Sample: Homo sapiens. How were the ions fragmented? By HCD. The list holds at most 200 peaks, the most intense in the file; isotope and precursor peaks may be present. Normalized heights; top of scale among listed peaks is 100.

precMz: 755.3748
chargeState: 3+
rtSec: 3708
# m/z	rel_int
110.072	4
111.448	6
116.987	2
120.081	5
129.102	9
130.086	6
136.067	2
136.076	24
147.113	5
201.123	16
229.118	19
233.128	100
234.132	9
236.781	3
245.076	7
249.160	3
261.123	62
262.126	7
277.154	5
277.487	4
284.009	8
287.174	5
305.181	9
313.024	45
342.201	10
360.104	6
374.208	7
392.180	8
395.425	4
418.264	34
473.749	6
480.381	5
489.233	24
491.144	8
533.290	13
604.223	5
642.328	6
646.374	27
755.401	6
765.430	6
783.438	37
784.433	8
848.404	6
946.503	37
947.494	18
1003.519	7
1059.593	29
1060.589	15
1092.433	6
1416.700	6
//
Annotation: 147.113 is y1 +K | 305.181 is y3 +GT | 418.264 is y4 +L | 533.290 is y5 +D | 646.374 is y6 +L | 783.438 is y7 +H | 946.503 is y8 +Y | 473.749 is y8^2 | 1059.593 is y9 +L | 261.123 is b2 +PY | 374.208 is b3 +L | 489.233 is b4 +D | 1092.433 is b9 | 129.102 is y1-H2O | 130.086 is y1-NH3 | 287.174 is y3-H2O | 201.123 is y4-NH3^2 | 765.430 is y7-H2O | 233.128 is a2 | 229.118 is internal LD | 245.076 is internal DE | 249.160 is internal YL-CO | 277.154 is internal YL | 342.201 is internal LDL | 360.104 is internal DED | 392.180 is internal YLD | 491.144 is internal MDED | 110.072 is imm H | 136.076 is imm Y | 234.132 is a2 isotope | 262.126 is b2 isotope | 1060.589 is y9 isotope
Ranked matches:
* PYLDLMDEDILYHLDLGTK	99%
Theoretical neutral mass: 2263.1082 Da
Bonds covered: 12 of 18
Precursor neutral mass: 2263.103 Da
Residues the ladder does not order: P1-Y2, L5-D9, G17-T18